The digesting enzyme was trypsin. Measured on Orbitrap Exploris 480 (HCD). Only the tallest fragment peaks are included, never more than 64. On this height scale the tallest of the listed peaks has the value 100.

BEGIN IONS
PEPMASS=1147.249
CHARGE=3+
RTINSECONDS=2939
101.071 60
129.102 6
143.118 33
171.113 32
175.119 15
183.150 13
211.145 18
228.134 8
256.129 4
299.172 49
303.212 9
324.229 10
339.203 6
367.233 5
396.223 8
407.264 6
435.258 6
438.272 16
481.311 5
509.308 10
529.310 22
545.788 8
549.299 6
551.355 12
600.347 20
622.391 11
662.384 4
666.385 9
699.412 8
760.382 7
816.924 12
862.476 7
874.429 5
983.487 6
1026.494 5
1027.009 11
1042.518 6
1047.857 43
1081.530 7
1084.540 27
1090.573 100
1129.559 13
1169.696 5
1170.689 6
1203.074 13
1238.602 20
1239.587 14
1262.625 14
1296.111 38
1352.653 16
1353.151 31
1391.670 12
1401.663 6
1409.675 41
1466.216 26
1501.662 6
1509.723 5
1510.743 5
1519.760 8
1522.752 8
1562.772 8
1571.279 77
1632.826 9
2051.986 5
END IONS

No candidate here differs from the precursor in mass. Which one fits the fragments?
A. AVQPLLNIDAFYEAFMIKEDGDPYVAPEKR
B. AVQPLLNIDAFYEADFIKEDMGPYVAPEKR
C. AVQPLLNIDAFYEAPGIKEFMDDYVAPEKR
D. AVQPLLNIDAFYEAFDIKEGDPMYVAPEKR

AVQPLLNIDAFYEAFDIKEGDPMYVAPEKR, option D. Matched b and y fragment ions: 22 for A, 27 for B, 21 for C and 30 for D.

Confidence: 99%
Fragment assignments:
mz,ion
175.12,y1
303.21,y2
529.31,y4
600.35,y5
699.41,y6
862.48,y7
1090.57,y9
545.79,y9^2+
1262.63,y11
1391.67,y12
1519.76,y13
760.38,y13^2+
1632.83,y14
816.92,y14^2+
874.43,y15^2+
983.49,y17^2+
1129.56,y19^2+
1203.07,y20^2+
1238.60,y21^2+
1296.11,y22^2+
1352.65,y23^2+
1409.68,y24^2+
1466.22,y25^2+
1522.75,y26^2+
1571.28,y27^2+
1047.86,y27^3+
171.11,b2
299.17,b3
396.22,b4
509.31,b5
622.39,b6
1562.77,y27-NH3^2+
143.12,a2
481.31,a5
183.15,internal-PL-CO
211.15,internal-PL
228.13,internal-VQ
324.23,internal-PLL
339.20,internal-QPL
438.27,internal-VQPL
551.36,internal-PLLNI
666.39,internal-PLLNID
101.07,imm. Q
1353.15,y23^2+ isotope